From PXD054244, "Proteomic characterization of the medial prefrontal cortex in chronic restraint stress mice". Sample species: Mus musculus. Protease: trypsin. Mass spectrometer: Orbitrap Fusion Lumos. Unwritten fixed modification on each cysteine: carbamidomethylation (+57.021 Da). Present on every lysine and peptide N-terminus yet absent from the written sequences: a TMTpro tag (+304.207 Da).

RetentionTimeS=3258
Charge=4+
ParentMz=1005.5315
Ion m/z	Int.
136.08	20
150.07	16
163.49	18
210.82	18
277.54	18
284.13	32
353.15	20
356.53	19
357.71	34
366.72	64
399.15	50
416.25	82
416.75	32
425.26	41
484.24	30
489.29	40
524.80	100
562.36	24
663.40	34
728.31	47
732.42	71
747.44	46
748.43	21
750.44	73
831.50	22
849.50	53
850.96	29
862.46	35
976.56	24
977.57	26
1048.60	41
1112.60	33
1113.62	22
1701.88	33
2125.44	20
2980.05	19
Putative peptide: GSITSVQAIYVPADDLTDPAPATTFAHLDATTVLSR - 90%
Formula: C172[13C]7H285N43[15N]2O59
Theoretical neutral mass: 4018.0860 Da
Precursor mass error: +2.7 ppm
Backbone bonds with an ion: 10 of 35
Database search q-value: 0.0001
Protein's organism: Mus musculus
Peak annotations: y7+ = 747.44; y8+ = 862.46; y10+ = 1112.60; y16++ = 850.96; b3+ = 562.36; b4+ = 663.40; b5+ = 750.44; b6+ = 849.50; b7+ = 977.57; b8+ = 1048.60; b5-H2O+ = 732.42; b6-H2O+ = 831.50; internal PAD = 284.13; internal PADD = 399.15; immonium Y = 136.08